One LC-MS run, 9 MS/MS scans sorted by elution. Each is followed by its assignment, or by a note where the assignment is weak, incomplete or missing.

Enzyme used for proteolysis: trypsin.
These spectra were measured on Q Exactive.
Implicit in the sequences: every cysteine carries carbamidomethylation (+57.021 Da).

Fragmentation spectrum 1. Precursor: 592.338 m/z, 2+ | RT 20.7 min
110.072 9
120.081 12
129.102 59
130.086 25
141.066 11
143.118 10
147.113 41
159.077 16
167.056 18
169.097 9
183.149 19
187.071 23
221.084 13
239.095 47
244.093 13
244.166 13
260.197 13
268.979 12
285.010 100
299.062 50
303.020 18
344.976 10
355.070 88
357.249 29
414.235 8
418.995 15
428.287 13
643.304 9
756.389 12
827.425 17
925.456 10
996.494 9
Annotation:
mz,ion
129.102,y1-H2O
147.113,y1
357.249,y3
130.086,y1-NH3
827.425,b8
260.197,y2
428.287,y4
756.389,b7
643.304,b6
169.097,b2-NH3
Likeliest peptide: KGNDDLIAPLK [99%]
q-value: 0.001

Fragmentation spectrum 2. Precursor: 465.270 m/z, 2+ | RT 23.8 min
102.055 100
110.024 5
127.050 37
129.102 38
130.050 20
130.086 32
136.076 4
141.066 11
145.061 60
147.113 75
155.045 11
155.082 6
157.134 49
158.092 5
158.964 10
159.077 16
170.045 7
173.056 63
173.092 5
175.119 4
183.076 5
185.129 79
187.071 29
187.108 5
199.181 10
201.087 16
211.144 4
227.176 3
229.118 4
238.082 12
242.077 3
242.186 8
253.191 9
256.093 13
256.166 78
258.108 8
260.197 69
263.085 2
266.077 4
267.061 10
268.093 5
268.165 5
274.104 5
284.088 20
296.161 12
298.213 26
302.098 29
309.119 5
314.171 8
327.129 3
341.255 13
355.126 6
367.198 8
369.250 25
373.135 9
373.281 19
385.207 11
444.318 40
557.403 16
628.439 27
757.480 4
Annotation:
mz,ion
102.055,immonium E
256.166,AIA internal
147.113,y1
260.197,y2
173.056,b2
145.061,a2
444.318,y4
129.102,y1-H2O
130.086,y1-NH3
302.098,b3
628.439,y6
298.213,IAI internal
369.250,AIAI internal
284.088,b3-H2O
373.281,y3
557.403,y5
296.161,EAI-H2O internal
385.207,EAIA internal
155.045,b2-H2O
373.135,b4
314.171,EAI internal
242.186,y2-H2O
258.108,GEA internal
355.126,b4-H2O
274.104,a3
757.480,y7
Likeliest peptide: DGEAIAIIK [99%]
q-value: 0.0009

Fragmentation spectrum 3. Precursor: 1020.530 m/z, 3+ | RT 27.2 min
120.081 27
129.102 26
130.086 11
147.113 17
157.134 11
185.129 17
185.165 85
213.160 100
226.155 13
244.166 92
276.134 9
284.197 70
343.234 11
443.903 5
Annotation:
mz,ion
213.160,b2
244.166,y2
185.165,a2
284.197,b3
120.081,immonium F
129.102,y1-H2O
185.129,IA internal
147.113,y1
226.155,y2-H2O
157.134,IA-CO internal
130.086,y1-NH3
343.234,y3
276.134,FQ internal
Likeliest peptide: VIALGSGIENDDKQHTTETTLFQFAVPK [60%]

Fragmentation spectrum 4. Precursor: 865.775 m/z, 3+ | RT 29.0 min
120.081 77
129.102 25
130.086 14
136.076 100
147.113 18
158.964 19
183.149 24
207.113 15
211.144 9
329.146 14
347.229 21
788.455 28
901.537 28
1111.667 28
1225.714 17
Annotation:
mz,ion
136.076,immonium Y
120.081,immonium F
901.537,y8
1111.667,y10
788.455,y7
129.102,y1-H2O
183.149,PL-CO internal
347.229,y3
147.113,y1
1225.714,y12
130.086,y1-NH3
329.146,DNV internal
211.144,PL internal
Likeliest peptide: KDSGNTNQGSFYAGGPLIDNVLSLK [90%]
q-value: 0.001

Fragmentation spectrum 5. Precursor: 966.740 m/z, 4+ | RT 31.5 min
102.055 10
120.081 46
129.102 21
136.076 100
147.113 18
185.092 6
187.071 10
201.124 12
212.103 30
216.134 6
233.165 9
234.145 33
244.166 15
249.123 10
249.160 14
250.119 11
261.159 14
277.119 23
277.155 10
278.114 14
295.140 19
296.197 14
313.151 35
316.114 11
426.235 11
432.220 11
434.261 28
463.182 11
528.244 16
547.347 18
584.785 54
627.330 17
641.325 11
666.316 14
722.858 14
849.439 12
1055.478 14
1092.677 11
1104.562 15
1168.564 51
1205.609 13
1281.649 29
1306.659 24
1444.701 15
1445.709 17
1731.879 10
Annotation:
mz,ion
136.076,immonium Y
584.785,b11++
1168.564,b11
120.081,immonium F
313.151,PNT internal
234.145,y2
212.103,PN internal
1281.649,b12
434.261,y4
1306.659,y12
277.119,FE internal
129.102,y1-H2O
295.140,PNT-H2O internal
147.113,y1
547.347,y5
1445.709,b13 iso1
1444.701,b13
1104.562,y10
722.858,b13++
249.160,IY-CO internal
261.159,LF internal
1205.609,y11
849.439,b8
201.124,LS internal
316.114,EGE internal
426.235,LPNT internal
463.182,FEGE internal
641.325,b12++
102.055,immonium E
249.123,FE-CO internal
277.155,IY internal
1731.879,y16
187.071,EG internal
233.165,LF-CO internal
216.134,y2-H2O
Likeliest peptide: LPTLSHEAFGDIYLFEGELPNTLTTSNNNQLSLSK [90%]
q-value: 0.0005

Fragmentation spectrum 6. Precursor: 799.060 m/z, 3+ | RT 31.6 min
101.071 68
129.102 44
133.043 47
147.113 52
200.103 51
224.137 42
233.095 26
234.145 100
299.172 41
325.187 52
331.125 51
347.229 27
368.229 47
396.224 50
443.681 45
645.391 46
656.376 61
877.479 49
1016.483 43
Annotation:
mz,ion
234.145,y2
101.071,immonium Q
656.376,b6
147.113,y1
325.187,PNI internal
200.103,AQ internal
396.224,b4
877.479,y8
368.229,a4
133.043,immonium C(cam)
645.391,y6
129.102,y1-H2O
1016.483,b9
299.172,AQV internal
347.229,y3
233.095,TM internal
Likeliest peptide: APNIFLECAGSSAAETMAQVISK [90%]
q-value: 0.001

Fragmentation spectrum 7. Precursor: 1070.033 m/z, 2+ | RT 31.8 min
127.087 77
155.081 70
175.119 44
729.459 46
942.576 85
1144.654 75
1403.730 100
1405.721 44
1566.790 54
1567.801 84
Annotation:
mz,ion
1403.730,y14
942.576,y9
1567.801,y15 iso1
127.087,a2
1144.654,y11
155.081,b2
1566.790,y15
729.459,y6
175.119,y1
Likeliest peptide: GPMSSLYGSDAMGGVINIITR [90%]
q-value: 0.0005

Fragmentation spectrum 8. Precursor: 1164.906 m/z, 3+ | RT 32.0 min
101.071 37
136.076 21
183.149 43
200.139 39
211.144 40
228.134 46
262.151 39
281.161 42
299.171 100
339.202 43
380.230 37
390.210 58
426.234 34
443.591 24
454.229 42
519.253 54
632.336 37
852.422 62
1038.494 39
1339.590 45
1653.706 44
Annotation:
mz,ion
299.171,b3
852.422,y7
390.210,y3
519.253,y4
228.134,b2
1339.590,y11
1653.706,y14
339.202,QPL internal
183.149,PL-CO internal
281.161,b3-H2O
454.229,PLQD internal
211.144,PL internal
200.139,a2
1038.494,y8
262.151,y2
632.336,y5
101.071,a1
380.230,b4-H2O
426.234,PLSQ internal
136.076,immonium Y
Likeliest peptide: QVAVPLSQPLQDYSVTLGQEGDEWGYLEQSR [90%]
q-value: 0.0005

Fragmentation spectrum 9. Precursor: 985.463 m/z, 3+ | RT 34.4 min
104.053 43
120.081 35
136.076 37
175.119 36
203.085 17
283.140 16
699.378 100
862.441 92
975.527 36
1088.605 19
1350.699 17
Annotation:
mz,ion
699.378,y6
862.441,y7
104.053,immonium M
136.076,immonium Y
175.119,y1
975.527,y8
120.081,immonium F
1088.605,y9
203.085,MA internal
1350.699,y11
283.140,PAN internal
Likeliest peptide: GFSGTSSLEGQYGMMAFDLIYPANLER [60%]